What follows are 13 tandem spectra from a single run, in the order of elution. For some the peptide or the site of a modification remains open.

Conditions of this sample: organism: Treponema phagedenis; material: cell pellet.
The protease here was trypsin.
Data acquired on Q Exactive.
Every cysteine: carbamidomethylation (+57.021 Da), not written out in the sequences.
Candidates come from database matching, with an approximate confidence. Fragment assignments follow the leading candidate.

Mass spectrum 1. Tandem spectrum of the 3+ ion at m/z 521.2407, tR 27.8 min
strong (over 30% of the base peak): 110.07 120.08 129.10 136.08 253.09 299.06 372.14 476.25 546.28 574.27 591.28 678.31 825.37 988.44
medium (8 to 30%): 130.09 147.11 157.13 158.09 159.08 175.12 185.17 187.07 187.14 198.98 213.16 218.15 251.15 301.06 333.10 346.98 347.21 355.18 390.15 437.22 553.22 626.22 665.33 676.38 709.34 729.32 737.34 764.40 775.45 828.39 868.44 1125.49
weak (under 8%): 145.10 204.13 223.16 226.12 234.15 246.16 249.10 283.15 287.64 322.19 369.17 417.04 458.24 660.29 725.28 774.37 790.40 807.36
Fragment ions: y_1 +R (175.12) | y_2 +A (246.16) | y_3 +T (347.21) | y_4 +E (476.25) | y_5 +D (591.28) | y_6 +S (678.31) | y_7 +F (825.37) | y_8 +Y (988.44) | y_9 +H (1125.49) | b_3 +ALH (322.19) | b_4 +N(deam) (437.22) | b_5 +H (574.27) | b_5 2+ (287.64) | b_6 +Y (737.34) | b_6 2+ (369.17) | y_1-NH3 (158.09) | y_4-H2O (458.24) | y_6-H2O (660.29) | y_7-H2O (807.36) | a_2 (157.13) | a_5 (546.28) | a_6 (709.34) | LH-CO internal (223.16) | LH internal (251.15) | HN(deam) internal (253.09) | HN(deam)H internal (390.15) | HN(deam)HY internal (553.22) | imm. H (110.07) | imm. F (120.08) | imm. Y (136.08)
Sequences that fit:
* ALHN(deam)HYFSDETAR (prob. 98%)

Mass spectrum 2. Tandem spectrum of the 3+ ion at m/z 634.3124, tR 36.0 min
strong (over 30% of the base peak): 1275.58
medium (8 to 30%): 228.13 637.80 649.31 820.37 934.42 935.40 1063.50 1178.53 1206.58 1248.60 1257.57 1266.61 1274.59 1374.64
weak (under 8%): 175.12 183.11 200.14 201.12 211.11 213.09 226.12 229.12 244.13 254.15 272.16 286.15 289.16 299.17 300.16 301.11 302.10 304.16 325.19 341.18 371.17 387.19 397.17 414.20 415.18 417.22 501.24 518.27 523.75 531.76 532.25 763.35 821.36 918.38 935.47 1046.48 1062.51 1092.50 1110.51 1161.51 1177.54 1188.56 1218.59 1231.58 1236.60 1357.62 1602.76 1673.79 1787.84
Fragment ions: y_1 +R (175.12) | y_2 +N (289.16) | y_3 +Q (417.22) | y_4 +T (518.27) | y_5 +M (649.31) | y_6 +N (763.35) | y_7 +G (820.37) | y_8 +N(deam) (935.40) | y_9 +K (1063.50) | y_9 2+ (532.25) | y_10 +D (1178.53) | y_11 +P (1275.58) | y_12 +V (1374.64) | y_14 +DI (1602.76) | y_15 +A (1673.79) | y_16 +N (1787.84) | b_2 +LN (228.13) | b_3 +A (299.17) | b_4 +D (414.20) | y_4-NH3 (501.24) | y_8-NH3 (918.38) | y_9-NH3 (1046.48) | y_10-NH3 (1161.51) | y_11-H2O (1257.57) | y_12-NH3 (1357.62) | b_2-NH3 (211.11) | b_4-NH3 (397.17) | a_2 (200.14) | DI-CO internal (201.12) | PD internal (213.09) | DI internal (229.12) | DK internal (244.13) | ADI internal (300.16) | NAD internal (301.11) | PDK internal (341.18)
Sequences that fit:
* LNADIVPDKN(deam)GNMTQNR (prob. 98%)

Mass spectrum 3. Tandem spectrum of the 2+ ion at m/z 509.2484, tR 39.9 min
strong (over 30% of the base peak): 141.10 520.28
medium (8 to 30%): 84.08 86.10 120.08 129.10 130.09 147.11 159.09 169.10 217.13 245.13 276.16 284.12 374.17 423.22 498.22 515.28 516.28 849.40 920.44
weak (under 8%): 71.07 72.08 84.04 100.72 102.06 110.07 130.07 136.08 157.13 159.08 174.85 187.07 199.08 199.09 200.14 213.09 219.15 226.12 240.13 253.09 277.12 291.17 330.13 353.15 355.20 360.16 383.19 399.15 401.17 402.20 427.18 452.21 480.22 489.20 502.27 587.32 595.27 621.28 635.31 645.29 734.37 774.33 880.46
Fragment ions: y_1 +K (147.11) | y_2 +E (276.16) | y_3 +F (423.22) | y_4 +P (520.28) | y_5 +D (635.31) | y_6 +V (734.37) | y_7 +D (849.40) | y_8 +A (920.44) | b_2 +PA (169.10) | b_3 +D (284.12) | b_4 +V (383.19) | b_5 +D (498.22) | b_6 +P (595.27) | y_1-H2O (129.10) | y_1-NH3 (130.09) | y_4-H2O (502.27) | a_2 (141.10) | a_4 (355.20) | AD-CO internal (159.08) | AD internal (187.07) | DP internal (213.09) | PF-CO internal (217.13) | PF internal (245.13) | FE internal (277.12) | DVD internal (330.13) | DPF internal (360.16) | PFE internal (374.17) | ADVD internal (401.17) | DVDP internal (427.18) | DPFE internal (489.20) | imm. V (72.08) | imm. E-H2O (84.04) | imm. K-NH3 (84.08) | imm. E (102.06) | imm. F (120.08)
Sequences that fit:
* PADVDPFEK (prob. 99%)

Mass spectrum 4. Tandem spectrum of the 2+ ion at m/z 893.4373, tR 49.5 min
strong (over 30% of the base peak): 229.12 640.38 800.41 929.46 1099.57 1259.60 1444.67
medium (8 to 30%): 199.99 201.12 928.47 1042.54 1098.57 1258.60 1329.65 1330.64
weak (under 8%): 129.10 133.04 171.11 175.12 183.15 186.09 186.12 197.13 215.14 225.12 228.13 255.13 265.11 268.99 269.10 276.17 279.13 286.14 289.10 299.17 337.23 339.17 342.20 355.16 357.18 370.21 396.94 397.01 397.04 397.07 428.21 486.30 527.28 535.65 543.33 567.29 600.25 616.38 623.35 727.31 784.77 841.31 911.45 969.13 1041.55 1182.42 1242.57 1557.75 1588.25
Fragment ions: y_1 +R (175.12) | y_2 +T (276.17) | y_4 +PI (486.30) | y_5 +G (543.33) | y_6 +P (640.38) | y_7 +C (800.41) | y_8 +Q(deam) (929.46) | y_9 +L (1042.54) | y_10 +G (1099.57) | y_11 +C (1259.60) | y_12 +A (1330.64) | y_13 +N (1444.67) | y_14 +I (1557.75) | b_2 +VE (229.12) | b_3 +I (342.20) | b_5 +NA (527.28) | y_6-NH3 (623.35) | y_8-H2O (911.45) | y_11-NH3 (1242.57) | b_7-NH3 (727.31) | a_2 (201.12) | GL internal (171.11) | NA internal (186.09) | IT-H2O internal (197.13) | IT internal (215.14) | IN internal (228.13) | ACG internal (289.10) | INA internal (299.17) | EIN-H2O internal (339.17) | EIN internal (357.18) | EINA internal (428.21) | imm. C(cam) (133.04)
Sequences that fit:
* VEINACGLQ(deam)CPGPITR (prob. 90%)

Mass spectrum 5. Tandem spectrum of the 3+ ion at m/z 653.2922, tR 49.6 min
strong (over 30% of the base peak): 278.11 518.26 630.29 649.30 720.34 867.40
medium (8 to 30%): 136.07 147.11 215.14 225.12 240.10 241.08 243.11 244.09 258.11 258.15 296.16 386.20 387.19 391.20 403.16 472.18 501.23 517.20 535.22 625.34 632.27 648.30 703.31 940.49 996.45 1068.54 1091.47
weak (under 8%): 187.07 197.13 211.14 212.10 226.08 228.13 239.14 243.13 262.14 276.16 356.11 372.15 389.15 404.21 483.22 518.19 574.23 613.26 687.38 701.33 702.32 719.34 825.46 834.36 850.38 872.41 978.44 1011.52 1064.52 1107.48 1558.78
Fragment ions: y_1 +K (147.11) | y_2 +E (276.16) | y_3 +Q (404.21) | y_4 +N (518.26) | y_5 +M (649.30) | y_6 +A (720.34) | y_7 +F (867.40) | y_8 +E (996.45) | b_2 +EQ (258.11) | b_4 +YN (535.22) | b_5 +L (648.30) | b_6 +A (719.34) | b_7 +N(deam) (834.36) | b_9 +QE (1091.47) | y_2-H2O (258.15) | y_3-H2O (386.20) | y_3-NH3 (387.19) | y_4-NH3 (501.23) | y_5-NH3 (632.27) | y_6-NH3 (703.31) | y_7-NH3 (850.38) | y_8-H2O (978.44) | y_9-NH3 (1107.48) | b_2-H2O (240.10) | b_2-NH3 (241.08) | b_3-H2O (403.16) | b_4-H2O (517.20) | b_4-NH3 (518.19) | b_5-H2O (630.29) | b_6-H2O (701.33) | b_6-NH3 (702.32) | AN(deam) internal (187.07) | NL internal (228.13) | NQ internal (243.11) | N(deam)Q internal (244.09) | YN internal (278.11) | NQE internal (372.15) | YNL internal (391.20) | imm. Y (136.07)
Sequences that fit:
* EQYNLAN(deam)QEFAMNQEK (prob. 98%)

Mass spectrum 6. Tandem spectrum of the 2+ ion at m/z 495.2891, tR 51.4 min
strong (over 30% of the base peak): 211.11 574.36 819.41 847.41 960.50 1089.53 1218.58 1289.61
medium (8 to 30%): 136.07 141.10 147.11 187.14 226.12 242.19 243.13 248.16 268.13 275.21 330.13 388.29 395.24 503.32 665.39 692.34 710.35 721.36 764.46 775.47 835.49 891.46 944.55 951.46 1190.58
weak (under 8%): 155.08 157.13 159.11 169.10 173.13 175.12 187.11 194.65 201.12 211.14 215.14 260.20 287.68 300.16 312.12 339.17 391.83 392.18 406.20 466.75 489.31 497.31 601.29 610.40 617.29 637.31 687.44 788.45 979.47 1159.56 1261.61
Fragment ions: y_1 +K (147.11) | y_2 +L (260.20) | y_5 +YEI (665.39) | y_6 +V (764.46) | b_2 +PA (169.10) | b_3 +G (226.12) | b_6 +VYE (617.29) | y_2-H2O (242.19) | a_2 (141.10) | imm. Y (136.07)
Sequences that fit:
* PAGVYEILK (prob. 80%)

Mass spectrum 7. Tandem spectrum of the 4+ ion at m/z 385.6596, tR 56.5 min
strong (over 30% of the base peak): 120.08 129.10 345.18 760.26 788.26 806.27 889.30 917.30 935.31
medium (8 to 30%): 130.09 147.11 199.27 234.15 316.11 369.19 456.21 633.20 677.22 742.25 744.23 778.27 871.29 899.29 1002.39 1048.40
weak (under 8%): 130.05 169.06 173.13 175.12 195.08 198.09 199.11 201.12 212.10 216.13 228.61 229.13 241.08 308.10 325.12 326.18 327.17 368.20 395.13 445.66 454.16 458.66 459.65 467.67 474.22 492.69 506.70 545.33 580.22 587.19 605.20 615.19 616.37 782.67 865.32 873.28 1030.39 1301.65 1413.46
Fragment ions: y_1 +K (147.11) | y_2 +S (234.15) | b_7 (806.27) | b_8 +E (935.31) | b_9 +L (1048.40) | y_1-H2O (129.10) | y_1-NH3 (130.09) | y_2-H2O (216.13) | y_3-H2O (345.18) | y_4-H2O (474.22) | b_2-H2O (169.06) | b_7-H2O (788.26) | b_8-H2O (917.30) | b_9-H2O (1030.39) | a_7 (778.27) | imm. F (120.08)
Sequences that fit:
* EGGFTFEELEESK plus a calcium ion in place of two protons (+37.947 Da), site not determined (prob. 40%)

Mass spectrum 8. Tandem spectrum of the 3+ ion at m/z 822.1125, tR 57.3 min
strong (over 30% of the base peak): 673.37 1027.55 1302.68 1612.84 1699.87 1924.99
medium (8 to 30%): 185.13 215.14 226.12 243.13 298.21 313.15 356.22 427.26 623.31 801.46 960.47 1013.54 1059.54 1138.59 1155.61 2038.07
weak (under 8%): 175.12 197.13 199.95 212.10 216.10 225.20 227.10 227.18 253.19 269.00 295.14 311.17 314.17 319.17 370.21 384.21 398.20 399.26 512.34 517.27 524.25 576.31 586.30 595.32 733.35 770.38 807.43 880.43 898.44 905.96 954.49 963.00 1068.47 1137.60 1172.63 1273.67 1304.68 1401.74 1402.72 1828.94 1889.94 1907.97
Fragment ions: y_1 +R (175.12) | y_3 +GS (319.17) | y_6 +SAV (576.31) | y_7 +P (673.37) | y_8 +K (801.46) | y_10 +PE (1027.55) | y_11 +Q (1155.61) | y_12 +F (1302.68) | y_13 +V (1401.74) | y_15 +PN (1612.84) | y_16 +S (1699.87) | y_18 +PQ (1924.99) | y_18 2+ (963.00) | y_19 +L (2038.07) | b_2 +AI (185.13) | b_3 +L (298.21) | b_4 +E (427.26) | y_11-H2O (1137.60) | y_11-NH3 (1138.59) | y_17-NH3 2+ (905.96) | y_18-NH3 (1907.97) | y_18-NH3 2+ (954.49) | a_4 (399.26) | PN internal (212.10) | LE-CO internal (215.14) | QS internal (216.10) | PQ internal (226.12) | PE internal (227.10) | IL internal (227.18) | LE internal (243.13) | PQS-H2O internal (295.14) | PNV internal (311.17) | PQS internal (313.15) | ILE internal (356.22) | SPNV internal (398.20) | PQSPN internal (524.25) | PNVFQ internal (586.30) | PQSPNV internal (623.31)
Sequences that fit:
* AILELPQSPNVFQPEKPSAVGSR (prob. 75%)

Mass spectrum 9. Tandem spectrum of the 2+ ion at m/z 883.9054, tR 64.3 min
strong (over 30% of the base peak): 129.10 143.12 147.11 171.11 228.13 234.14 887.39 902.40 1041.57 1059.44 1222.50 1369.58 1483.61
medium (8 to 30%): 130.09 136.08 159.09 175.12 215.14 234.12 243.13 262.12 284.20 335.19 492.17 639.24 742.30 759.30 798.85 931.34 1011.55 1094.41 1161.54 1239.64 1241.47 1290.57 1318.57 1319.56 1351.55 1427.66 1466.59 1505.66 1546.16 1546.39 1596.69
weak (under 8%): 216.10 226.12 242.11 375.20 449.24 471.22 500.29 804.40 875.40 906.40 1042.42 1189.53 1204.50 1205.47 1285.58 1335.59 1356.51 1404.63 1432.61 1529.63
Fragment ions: y_1 +K (147.11) | y_2 +S (234.14) | y_3 +T (335.19) | y_4 +N (449.24) | y_9 (1059.44) | y_10 +Y (1222.50) | y_11 +F (1369.58) | y_12 +N (1483.61) | y_12 2+ (742.30) | y_13 +L (1596.69) | y_13 2+ (798.85) | b_2 +GI (171.11) | b_3 +L (284.20) | b_8 (902.40) | b_10 +TW (1189.53) | b_11 +E (1318.57) | b_12 +N (1432.61) | y_1-H2O (129.10) | y_1-NH3 (130.09) | y_10-NH3 (1205.47) | y_11-H2O (1351.55) | y_12-NH3 (1466.59) | a_2 (143.12) | a_11 (1290.57) | a_12 (1404.63) | NT internal (216.10) | LN internal (228.13) | NF-CO internal (234.12) | NF internal (262.12) | LNF internal (375.20) | imm. Y (136.08) | imm. W (159.09)
Sequences that fit:
* GILNFYGDTWENTSK plus a sodium ion in place of a proton (+21.982 Da), site not determined (prob. 90%)

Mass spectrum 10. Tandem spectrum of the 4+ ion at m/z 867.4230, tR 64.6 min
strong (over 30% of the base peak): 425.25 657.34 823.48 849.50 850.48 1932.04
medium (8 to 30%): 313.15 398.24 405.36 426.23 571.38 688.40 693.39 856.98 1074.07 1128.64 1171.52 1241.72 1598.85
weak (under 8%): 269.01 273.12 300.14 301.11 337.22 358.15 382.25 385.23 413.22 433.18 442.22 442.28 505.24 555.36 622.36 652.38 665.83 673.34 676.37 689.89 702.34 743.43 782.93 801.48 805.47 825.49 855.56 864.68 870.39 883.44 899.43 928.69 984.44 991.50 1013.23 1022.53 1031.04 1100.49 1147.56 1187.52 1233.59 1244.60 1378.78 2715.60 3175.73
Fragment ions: y_6 (688.40) | y_7 +I (801.48) | y_10 +QQA (1128.64) | y_11 +L (1241.72) | y_12 +H (1378.78) | y_12 2+ (689.89) | y_14 +GY (1598.85) | y_17 +GYI (1932.04) | y_19 2+ +SQ (1074.07) | b_4 (413.22) | b_6 +PF (657.34) | b_8 +PE (883.44) | b_10 +CG (1100.49) | b_11 +A (1171.52) | a_4 (385.23) | SQG internal (273.12) | PAM internal (300.14) | GNE internal (301.11) | GYH internal (358.15)
Sequences that fit:
* IPAMPFPECGAM(ox)SQGYIGYHLQQAIGNELKK via the M+2 peak (prob. 75%)
* IPAMPFPECGAM(ox)SQ(deam)GYIGYHLQQAIGNELKK via the M+1 peak (prob. 15%)

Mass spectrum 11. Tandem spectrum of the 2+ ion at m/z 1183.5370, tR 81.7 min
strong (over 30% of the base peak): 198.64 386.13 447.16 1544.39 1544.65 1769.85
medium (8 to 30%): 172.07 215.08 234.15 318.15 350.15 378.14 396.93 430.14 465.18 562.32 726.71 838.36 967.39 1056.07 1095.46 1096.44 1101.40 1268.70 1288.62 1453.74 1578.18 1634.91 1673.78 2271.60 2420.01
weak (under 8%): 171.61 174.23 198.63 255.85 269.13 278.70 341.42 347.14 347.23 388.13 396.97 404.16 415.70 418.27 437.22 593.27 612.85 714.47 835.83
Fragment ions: y_2 +SK (234.15) | y_3 +I (347.23) | y_6 +GGT (562.32) | b_2 +GN (172.07)
Sequences that fit:
* GNASGAGYTN(deam)DTAEFKMSGGTISK via the M+1 peak (prob. 50%)
* GN(deam)ASGAGYTNDTAEFKMSGGTISK via the M+1 peak (prob. 10%)

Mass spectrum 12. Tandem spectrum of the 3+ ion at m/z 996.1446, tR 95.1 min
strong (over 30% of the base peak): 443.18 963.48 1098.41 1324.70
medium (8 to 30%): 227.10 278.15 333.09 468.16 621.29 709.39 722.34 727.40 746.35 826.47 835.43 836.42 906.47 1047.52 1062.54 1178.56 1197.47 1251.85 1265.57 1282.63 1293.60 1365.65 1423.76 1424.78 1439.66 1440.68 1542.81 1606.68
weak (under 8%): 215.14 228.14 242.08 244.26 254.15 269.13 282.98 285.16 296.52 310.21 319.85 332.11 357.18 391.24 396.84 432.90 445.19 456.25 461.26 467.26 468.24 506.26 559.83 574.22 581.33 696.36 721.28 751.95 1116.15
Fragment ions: y_2 +MK (278.15) | y_3 +L (391.24) | y_4 +D (506.26) | y_5 +D (621.29) | y_6 +T (722.34) | y_7 +L (835.43) | y_8 +A (906.47) | y_9 +G (963.48) | y_10 +V (1062.54) | y_13 +FDD (1439.66) | b_7 (727.40) | b_8 +V (826.47) | b_3-H2O (254.15) | b_5-H2O (467.26) | b_5-NH3 (468.24) | b_6-NH3 (581.33) | b_7-H2O (709.39) | VGA internal (228.14) | AVN internal (285.16) | TDD internal (332.11) | NIE internal (357.18) | PETD internal (443.18) | LTDD internal (445.19) | VNIE internal (456.25) | PETDM internal (574.22) | PETDMF internal (721.28)
Sequences that fit:
* LSAVNIEVPETDMFFDDVGALTDDLMK via the M+1 peak (prob. 90%)

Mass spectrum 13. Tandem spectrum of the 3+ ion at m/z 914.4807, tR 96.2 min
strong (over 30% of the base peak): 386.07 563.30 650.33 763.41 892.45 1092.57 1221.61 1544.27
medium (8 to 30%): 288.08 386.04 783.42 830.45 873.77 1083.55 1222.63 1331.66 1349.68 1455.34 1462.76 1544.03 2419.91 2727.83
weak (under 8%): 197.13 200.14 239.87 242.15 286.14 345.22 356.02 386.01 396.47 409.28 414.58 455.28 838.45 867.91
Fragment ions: y_3 +GIR (345.22) | y_5 +SM (563.30) | y_6 +S (650.33) | y_7 +L (763.41) | y_8 +E (892.45) | y_10 +SL (1092.57) | y_11 +E (1221.61) | y_12 +Q (1349.68) | y_13 +L (1462.76) | b_3 +GLN(deam) (286.14) | b_8 (783.42) | b_10 +WN (1083.55) | y_12-H2O (1331.66) | PV internal (197.13) | LQ internal (242.15) | N(deam)GD internal (288.08)
Sequences that fit:
* GLN(deam)GDLLVWNPVLQESLELSSMGIR (prob. 95%)